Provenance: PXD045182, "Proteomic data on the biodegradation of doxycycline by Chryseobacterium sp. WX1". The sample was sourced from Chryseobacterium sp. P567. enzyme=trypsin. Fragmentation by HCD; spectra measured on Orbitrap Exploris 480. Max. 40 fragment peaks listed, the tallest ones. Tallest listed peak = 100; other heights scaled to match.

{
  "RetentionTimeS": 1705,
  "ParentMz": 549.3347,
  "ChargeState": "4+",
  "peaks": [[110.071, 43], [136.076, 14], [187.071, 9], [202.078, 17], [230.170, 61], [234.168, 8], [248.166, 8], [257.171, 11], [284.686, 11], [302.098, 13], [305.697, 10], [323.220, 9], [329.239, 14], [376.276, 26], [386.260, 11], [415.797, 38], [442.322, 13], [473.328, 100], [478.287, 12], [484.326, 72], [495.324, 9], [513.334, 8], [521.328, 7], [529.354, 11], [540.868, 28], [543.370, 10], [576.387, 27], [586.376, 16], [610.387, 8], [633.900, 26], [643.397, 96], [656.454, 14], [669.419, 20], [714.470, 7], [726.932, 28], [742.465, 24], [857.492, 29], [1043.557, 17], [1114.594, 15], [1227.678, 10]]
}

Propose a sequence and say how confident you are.
(tmt)-VLSGGVDAN(deam)ALHK(tmt)PK(tmt)
Assignment confidence: 0.99
Next best: none close

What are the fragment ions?
110.071 (imm H); 187.071 (internal DA); 230.170 (intact tag); 302.098 (internal DAN(deam)); 323.220 (y4 3+); 329.239 (b1); 376.276 (y1); 415.797 (y3 2+); 442.322 (b2); 473.328 (y2); 484.326 (y4 2+); 495.324 (internal HK(tmt)); 529.354 (b3); 540.868 (y5 2+); 576.387 (y6 2+); 586.376 (b4); 633.900 (y7 2+); 643.397 (b5); 669.419 (y8 2+); 714.470 (a6); 726.932 (y9 2+); 742.465 (b6); 857.492 (b7); 1043.557 (b9); 1114.594 (b10); 1227.678 (b11)

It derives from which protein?
Transcription termination factor Rho (rho, A0AAD0YY88, Chryseobacterium indologenes), residues 472 to 486; it is shared, with other genes numbering 1.